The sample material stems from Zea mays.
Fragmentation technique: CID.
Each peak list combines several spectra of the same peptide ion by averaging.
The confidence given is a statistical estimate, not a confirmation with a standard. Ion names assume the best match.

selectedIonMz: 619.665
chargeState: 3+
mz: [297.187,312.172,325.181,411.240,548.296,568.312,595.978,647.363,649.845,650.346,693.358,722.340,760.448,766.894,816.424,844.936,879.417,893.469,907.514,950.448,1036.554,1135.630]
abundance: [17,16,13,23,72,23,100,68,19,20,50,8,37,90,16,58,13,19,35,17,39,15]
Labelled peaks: a4 297.187; y2 312.172; b4 325.181; y3 411.240; y4 548.296; y9++ 568.312; y15+++ 595.978; y5 647.363; y10++ 649.845; y10++ isotope 650.346; y11++ 693.358; b7 722.340; y6 760.448; y12++ 766.894; y13++ 816.424; y14++ 844.936; y15++ 893.469; y7 907.514; b9 950.448; y8 1036.554; y9 1135.630
Proposed sequence: APGVFSYVEFLVHVHR
Certainty: high, 99%
Next best: none
PTMs: none
Chemical formula: C89H129N23O21
Monoisotopic mass: 1855.9733 Da
Explained intensity: 98%
Cleavages seen: 14 of 15